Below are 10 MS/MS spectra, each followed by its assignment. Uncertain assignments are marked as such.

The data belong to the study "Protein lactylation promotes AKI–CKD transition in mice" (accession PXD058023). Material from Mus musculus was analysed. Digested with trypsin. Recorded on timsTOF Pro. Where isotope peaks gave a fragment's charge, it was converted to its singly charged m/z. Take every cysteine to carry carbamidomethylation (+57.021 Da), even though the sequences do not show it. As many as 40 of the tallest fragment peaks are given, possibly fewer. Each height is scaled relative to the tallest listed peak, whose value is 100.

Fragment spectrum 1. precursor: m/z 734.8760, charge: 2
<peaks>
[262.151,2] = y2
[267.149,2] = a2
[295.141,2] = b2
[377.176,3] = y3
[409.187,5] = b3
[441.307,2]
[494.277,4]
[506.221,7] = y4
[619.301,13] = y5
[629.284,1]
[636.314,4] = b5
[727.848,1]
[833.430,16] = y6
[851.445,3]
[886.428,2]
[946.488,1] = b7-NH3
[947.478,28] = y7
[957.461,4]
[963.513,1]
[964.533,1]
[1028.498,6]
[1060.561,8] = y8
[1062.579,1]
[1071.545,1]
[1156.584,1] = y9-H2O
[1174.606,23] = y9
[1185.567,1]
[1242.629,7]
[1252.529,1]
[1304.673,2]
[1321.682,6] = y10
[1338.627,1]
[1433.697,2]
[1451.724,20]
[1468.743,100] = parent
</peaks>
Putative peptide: FFNLNK[hydroxyisobutyryl]LEDSR (prob. 0.90)

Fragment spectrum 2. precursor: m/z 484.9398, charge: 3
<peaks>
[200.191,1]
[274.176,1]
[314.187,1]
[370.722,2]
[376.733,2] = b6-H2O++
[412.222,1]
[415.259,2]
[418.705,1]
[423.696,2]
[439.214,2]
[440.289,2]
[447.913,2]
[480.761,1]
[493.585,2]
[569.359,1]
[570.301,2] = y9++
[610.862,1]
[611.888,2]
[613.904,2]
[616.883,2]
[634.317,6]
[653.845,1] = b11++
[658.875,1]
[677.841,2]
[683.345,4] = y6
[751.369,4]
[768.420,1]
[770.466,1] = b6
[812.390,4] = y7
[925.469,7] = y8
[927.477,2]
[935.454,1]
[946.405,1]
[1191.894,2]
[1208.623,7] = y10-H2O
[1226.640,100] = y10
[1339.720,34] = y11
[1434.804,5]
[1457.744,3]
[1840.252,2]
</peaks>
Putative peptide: IISK[hydroxyisobutyryl]IENHEGVK (prob. 0.90)

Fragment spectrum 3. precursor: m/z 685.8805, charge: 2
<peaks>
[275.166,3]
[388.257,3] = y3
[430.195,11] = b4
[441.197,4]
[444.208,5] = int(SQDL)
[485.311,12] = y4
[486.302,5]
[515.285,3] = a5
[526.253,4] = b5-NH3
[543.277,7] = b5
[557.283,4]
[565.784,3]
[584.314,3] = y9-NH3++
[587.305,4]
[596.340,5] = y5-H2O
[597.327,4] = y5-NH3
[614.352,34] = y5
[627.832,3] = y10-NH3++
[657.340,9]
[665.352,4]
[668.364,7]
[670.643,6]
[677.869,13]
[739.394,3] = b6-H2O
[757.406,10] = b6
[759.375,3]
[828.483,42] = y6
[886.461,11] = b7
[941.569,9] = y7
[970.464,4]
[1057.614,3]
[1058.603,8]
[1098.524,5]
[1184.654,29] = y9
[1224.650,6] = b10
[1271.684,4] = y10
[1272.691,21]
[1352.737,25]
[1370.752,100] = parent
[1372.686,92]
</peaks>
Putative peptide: VSQDLK[hydroxyisobutyryl]EPLQK (prob. 0.90)

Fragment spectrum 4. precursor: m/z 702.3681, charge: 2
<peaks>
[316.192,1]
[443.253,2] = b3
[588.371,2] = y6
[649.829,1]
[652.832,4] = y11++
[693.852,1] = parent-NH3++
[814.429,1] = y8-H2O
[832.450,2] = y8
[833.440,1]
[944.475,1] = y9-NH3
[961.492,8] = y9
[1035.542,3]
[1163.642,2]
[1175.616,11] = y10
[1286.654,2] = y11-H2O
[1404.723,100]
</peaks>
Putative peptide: VEK[hydroxyisobutyryl]EEDGTLVAK (prob. 0.40)

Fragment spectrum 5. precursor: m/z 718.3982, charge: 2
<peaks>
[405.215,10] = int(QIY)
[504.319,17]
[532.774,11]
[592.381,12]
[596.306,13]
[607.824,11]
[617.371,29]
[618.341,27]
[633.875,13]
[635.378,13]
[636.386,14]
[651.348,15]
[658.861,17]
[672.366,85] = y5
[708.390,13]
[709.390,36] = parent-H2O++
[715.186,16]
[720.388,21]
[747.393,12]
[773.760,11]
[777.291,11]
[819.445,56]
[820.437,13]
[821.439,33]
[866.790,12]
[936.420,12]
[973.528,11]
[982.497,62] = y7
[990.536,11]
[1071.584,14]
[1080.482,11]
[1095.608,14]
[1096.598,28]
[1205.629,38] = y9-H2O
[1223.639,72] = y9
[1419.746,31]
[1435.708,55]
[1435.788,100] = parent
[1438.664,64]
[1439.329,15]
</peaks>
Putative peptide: VIQIYFPK[hydroxyisobutyryl]EGR (prob. 0.40)

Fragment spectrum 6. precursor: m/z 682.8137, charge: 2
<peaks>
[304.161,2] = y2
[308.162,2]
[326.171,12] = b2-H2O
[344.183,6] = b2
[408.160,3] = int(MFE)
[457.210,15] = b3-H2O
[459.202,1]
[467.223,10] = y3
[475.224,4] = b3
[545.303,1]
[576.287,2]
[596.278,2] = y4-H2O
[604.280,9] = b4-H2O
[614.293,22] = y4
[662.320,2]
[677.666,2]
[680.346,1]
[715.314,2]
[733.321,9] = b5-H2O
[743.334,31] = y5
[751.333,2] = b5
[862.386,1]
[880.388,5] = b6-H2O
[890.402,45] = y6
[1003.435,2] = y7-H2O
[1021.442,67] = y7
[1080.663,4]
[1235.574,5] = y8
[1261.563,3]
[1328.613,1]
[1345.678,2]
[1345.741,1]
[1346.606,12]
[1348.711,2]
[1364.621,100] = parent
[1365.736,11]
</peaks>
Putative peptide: EK[hydroxyisobutyryl]MFEFYER (prob. 0.90)

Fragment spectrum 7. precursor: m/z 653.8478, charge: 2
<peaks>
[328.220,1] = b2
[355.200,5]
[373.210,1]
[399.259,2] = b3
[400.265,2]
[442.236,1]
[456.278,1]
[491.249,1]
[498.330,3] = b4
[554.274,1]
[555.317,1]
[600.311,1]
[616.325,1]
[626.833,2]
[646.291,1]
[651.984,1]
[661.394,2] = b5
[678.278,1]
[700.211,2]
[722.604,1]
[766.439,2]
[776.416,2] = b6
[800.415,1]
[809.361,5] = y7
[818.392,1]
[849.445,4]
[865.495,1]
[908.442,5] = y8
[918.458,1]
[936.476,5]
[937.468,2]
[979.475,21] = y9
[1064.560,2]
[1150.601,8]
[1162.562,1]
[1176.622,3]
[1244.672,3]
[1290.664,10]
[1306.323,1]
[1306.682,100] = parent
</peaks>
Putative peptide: IK[hydroxyisobutyryl]AVYDTDPAK (prob. 0.90)

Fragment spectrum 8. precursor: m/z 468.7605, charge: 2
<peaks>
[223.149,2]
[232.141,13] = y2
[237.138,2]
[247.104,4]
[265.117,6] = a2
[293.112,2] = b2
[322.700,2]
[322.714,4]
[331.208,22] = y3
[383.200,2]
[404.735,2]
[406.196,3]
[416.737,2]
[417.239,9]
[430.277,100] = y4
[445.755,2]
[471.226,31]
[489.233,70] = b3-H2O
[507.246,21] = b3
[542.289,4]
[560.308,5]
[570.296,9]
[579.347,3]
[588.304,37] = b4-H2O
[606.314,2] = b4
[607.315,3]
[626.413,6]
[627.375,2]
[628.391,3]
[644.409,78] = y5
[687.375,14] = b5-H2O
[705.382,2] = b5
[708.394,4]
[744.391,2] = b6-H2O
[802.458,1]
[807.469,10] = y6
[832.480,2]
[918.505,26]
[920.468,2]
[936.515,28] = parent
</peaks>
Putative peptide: EYK[hydroxyisobutyryl]VVGR (prob. 0.90)

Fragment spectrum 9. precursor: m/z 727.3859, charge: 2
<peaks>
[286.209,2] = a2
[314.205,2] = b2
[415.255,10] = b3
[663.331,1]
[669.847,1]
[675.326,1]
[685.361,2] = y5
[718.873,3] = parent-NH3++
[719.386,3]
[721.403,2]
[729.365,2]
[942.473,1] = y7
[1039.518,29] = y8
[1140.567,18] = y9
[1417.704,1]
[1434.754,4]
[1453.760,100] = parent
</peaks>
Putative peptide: K[Lactyl]LTPEQFYVTR (prob. 0.40)

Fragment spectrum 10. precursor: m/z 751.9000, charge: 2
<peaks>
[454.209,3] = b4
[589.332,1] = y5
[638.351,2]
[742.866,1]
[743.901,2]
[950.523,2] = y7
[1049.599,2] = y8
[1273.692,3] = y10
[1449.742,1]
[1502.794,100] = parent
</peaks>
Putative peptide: TQSHVFK[hydroxyisobutyryl]TELAR (prob. 0.40)